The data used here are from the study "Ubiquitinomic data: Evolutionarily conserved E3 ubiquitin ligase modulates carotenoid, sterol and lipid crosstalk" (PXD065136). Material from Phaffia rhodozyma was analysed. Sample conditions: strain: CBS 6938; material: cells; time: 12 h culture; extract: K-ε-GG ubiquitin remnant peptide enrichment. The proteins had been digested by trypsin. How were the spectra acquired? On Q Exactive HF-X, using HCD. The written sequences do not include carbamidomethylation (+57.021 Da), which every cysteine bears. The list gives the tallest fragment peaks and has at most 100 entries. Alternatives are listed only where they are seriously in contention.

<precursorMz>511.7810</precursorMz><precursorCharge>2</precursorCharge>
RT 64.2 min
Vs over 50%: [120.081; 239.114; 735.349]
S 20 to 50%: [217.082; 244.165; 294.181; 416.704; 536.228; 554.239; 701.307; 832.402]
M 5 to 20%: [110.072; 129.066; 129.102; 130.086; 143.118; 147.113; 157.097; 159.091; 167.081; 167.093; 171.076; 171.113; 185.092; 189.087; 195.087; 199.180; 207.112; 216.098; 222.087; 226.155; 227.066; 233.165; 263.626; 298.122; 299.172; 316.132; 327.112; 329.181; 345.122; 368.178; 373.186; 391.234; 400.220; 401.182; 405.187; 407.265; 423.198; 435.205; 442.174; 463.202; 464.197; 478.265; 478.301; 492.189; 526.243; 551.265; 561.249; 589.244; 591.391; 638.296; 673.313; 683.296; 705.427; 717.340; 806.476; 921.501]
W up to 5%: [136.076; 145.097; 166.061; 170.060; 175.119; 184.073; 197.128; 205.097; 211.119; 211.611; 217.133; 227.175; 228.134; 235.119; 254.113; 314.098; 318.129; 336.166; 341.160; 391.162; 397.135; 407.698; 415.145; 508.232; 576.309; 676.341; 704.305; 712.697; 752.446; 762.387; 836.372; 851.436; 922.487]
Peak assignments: y1 at 147.113, y2 at 294.181, y3 at 407.265, y4 at 478.301, y5 at 591.391, y6 at 705.427, y7 at 806.476, y8 at 921.501, b2 at 217.082, b3 at 318.129, y1-H2O at 129.102, y1-NH3 at 130.086, b4-NH3 at 415.145, a2 at 189.087, int NLA at 299.172, int TNL at 329.181, int TNLA at 400.220, Imm-F at 120.081
Possible identities:
- TDTNLAIFK (99%)
Molecular formula: C46H75N11O15; Calculated mass: 1021.5444 Da; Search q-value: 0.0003; Observed mass: 1021.547 Da; Residues the ladder does not order: none
Likely co-fragmented peptide: THPSMFPPSCFPK [z=3] - b2 at 239.114, y2 at 244.165, b3 at 336.166, y3 at 391.234, b4 at 423.198, y4 at 551.265, b5 at 554.239, y5 at 638.296, b6 at 701.307, y6 at 735.349, y7 at 832.402